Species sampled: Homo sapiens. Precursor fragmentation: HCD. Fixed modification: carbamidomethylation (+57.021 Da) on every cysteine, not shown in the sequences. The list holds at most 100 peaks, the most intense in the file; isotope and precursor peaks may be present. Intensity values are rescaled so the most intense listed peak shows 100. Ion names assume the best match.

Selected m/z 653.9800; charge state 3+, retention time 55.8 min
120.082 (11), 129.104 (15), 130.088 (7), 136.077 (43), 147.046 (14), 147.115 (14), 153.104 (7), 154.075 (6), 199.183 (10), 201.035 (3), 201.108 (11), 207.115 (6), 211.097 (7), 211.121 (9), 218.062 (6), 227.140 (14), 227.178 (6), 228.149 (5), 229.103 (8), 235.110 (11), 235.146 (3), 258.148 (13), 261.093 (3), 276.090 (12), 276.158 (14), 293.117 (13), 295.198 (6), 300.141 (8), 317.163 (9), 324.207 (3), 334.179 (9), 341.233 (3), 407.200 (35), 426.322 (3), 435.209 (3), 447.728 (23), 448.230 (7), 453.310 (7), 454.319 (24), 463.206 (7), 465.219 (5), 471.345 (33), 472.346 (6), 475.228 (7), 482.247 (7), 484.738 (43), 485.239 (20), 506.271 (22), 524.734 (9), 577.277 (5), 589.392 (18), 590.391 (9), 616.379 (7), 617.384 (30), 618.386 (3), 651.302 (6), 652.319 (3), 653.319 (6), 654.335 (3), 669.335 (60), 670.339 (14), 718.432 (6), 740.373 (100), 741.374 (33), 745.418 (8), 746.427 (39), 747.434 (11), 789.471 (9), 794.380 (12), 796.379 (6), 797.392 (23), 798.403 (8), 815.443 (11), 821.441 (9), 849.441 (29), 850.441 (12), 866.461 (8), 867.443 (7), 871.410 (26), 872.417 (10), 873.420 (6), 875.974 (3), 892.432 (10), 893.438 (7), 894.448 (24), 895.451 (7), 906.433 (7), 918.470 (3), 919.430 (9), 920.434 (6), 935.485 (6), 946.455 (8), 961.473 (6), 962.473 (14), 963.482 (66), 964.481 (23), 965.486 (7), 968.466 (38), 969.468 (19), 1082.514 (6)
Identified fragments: 147.12 is y1, 276.16 is y2, 407.20 is y3, 506.27 is y4, 669.34 is y5, 740.37 is y6, 871.41 is y7, 968.47 is y8, 484.74 is y8 2+, 1082.51 is y9, 129.10 is y1-H2O, 130.09 is y1-NH3, 258.15 is y2-H2O, 300.14 is int PMA, 334.18 is int AYV, 463.21 is int PMAY, 465.22 is int MAYV, 136.08 is Y immonium, 485.24 is y8 2+ 13C, 670.34 is y5 13C, 741.37 is y6 13C, 872.42 is y7 13C, 873.42 is y7 13C2, 969.47 is y8 13C
Ranked matches:
#1 [Carbamyl]-RLLYECNPMAYVMEK (99%)
Formula: C85H134N22O25S3; Calculated mass: 1958.9053 Da; Precursor mass error: +6.6 ppm; Matched intensity: 41%; Source protein: Fructose-1,6-bisphosphatase 1 (FBP1, P09467); Residues the ladder does not order: R1-C6